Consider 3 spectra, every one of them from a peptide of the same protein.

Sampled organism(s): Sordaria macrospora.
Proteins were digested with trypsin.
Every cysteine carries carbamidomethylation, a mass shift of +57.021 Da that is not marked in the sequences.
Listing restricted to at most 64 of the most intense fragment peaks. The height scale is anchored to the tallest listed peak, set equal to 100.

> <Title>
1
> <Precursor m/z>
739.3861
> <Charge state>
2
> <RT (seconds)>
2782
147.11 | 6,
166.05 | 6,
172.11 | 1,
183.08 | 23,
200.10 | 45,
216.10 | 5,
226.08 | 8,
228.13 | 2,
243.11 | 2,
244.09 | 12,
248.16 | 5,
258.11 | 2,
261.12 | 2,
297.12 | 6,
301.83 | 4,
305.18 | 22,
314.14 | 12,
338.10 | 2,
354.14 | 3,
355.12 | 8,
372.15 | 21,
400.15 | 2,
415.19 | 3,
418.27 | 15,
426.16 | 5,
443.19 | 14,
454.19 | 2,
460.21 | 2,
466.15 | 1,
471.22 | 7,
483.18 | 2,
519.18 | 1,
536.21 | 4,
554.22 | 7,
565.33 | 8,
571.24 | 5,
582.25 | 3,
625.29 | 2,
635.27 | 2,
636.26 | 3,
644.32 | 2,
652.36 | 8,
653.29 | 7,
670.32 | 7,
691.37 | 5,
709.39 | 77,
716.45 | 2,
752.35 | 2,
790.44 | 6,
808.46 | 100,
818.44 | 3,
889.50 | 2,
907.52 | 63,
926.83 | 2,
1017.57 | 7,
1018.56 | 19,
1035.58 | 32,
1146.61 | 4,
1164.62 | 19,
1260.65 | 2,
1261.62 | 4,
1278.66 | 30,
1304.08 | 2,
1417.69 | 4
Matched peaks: {"147.11": "y1 +K", "248.16": "y2 +T", "305.18": "y3 +G", "418.27": "y4 +L", "565.33": "y5 +F", "652.36": "y6 +S", "709.39": "y7 +G", "808.46": "y8 +V", "907.52": "y9 +V", "1035.58": "y10 +Q", "1164.62": "y11 +E", "1278.66": "y12 +N", "200.10": "b2 +AQ", "314.14": "b3 +N", "443.19": "b4 +E", "571.24": "b5 +Q", "670.32": "b6 +V", "691.37": "y7-18", "790.44": "y8-18", "1017.57": "y10-18", "1018.56": "y10-17", "1146.61": "y11-18", "1260.65": "y12-18", "183.08": "b2-17", "297.12": "b3-17", "426.16": "b4-17", "554.22": "b5-17", "653.29": "b6-17", "752.35": "b7-17", "172.11": "a2", "415.19": "a4", "216.10": "internal-NE-28", "226.08": "internal-NE-18", "228.13": "internal-QV", "243.11": "internal-QN", "244.09": "internal-NE", "258.11": "internal-EQ", "354.14": "internal-QNE-18", "372.15": "internal-QNE", "471.22": "internal-NEQV"}
Best candidate: AQNEQVVGSFLGTK, probability 0.99

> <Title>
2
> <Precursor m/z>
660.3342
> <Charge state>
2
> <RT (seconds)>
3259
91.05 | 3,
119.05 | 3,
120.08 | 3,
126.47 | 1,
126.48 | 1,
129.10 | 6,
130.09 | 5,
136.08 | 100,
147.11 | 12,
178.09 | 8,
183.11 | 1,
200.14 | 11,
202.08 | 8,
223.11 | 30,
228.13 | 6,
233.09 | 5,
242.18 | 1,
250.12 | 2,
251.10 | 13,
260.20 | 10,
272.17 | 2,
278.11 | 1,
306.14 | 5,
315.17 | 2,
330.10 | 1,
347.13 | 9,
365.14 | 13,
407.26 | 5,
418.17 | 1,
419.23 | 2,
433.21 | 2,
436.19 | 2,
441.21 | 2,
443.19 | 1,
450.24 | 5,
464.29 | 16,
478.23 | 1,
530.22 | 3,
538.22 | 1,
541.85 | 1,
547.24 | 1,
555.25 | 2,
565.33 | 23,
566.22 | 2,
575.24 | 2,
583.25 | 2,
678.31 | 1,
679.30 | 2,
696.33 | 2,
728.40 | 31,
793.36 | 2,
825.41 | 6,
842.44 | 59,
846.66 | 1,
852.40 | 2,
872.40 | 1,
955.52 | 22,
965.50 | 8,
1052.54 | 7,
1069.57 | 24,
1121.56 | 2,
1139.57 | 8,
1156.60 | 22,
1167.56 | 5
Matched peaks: {"147.11": "y1 +K", "260.20": "y2 +L", "407.26": "y3 +F", "464.29": "y4 +G", "565.33": "y5 +T", "728.40": "y6 +Y", "842.44": "y7 +N", "955.52": "y8 +L", "1069.57": "y9 +N", "1156.60": "y10 +S", "251.10": "b2 +YS", "365.14": "b3 +N", "478.23": "b4 +L", "129.10": "y1-18", "130.09": "y1-17", "242.18": "y2-18", "825.41": "y7-17", "1052.54": "y9-17", "1139.57": "y10-17", "233.09": "b2-18", "347.13": "b3-18", "575.24": "b5-17", "223.11": "a2", "450.24": "a4", "200.14": "internal-NL-28", "202.08": "internal-SN", "228.13": "internal-NL", "250.12": "internal-NY-28", "278.11": "internal-NY", "306.14": "internal-TGF", "315.17": "internal-SNL", "419.23": "internal-TGFL", "120.08": "Imm-F", "136.08": "Imm-Y"}
Best candidate: YSNLNYTGFLK, probability 0.99

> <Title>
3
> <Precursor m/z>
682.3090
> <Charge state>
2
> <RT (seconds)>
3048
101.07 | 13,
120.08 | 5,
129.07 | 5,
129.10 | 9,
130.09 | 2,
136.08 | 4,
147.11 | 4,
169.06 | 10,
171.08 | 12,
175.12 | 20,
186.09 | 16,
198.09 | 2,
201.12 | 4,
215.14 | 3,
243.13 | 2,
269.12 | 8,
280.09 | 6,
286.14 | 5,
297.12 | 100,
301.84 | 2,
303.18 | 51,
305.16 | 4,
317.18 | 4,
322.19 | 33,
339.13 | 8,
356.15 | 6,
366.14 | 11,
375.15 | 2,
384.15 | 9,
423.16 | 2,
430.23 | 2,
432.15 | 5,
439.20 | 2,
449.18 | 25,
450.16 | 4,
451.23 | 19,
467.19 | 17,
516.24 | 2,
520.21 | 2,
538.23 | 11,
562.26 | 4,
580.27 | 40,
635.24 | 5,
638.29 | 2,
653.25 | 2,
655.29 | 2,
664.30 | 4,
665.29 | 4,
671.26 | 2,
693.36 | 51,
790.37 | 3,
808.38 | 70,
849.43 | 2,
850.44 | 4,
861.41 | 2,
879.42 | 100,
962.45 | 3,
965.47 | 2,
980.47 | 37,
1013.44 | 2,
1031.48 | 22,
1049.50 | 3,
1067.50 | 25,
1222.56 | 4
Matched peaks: {"175.12": "y1 +R", "322.19": "y2 +F", "451.23": "y3 +E", "580.27": "y4 +E", "693.36": "y5 +I", "808.38": "y6 +D", "879.42": "y7 +A", "980.47": "y8 +T", "1067.50": "y9 +S", "169.06": "b2 +(pyro)-QG", "297.12": "b3 +Q", "384.15": "b4 +S", "671.26": "b7 +TAD", "305.16": "y2-17", "562.26": "y4-18", "790.37": "y6-18", "861.41": "y7-18", "962.45": "y8-18", "280.09": "b3-17", "366.14": "b4-18", "467.19": "b5-18", "538.23": "b6-18", "653.25": "b7-18", "269.12": "a3", "356.15": "a4", "186.09": "internal-GQ", "215.14": "internal-IE-28", "243.13": "internal-IE", "375.15": "internal-STAD", "101.07": "Imm-Q", "120.08": "Imm-F"}
Best candidate: (pyro)-QGQSTADIEEFR, probability 0.99

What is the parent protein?
SPX domain-containing protein (SMACR_02432, A0A8S8ZTL0).

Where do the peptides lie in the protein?
YSNLNYTGFLK (126-136), QGQSTADIEEFR (341-352), AQNEQVVGSFLGTK (525-538).

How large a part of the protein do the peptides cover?
The protein has 797 residues and they cover 37 of them (5%).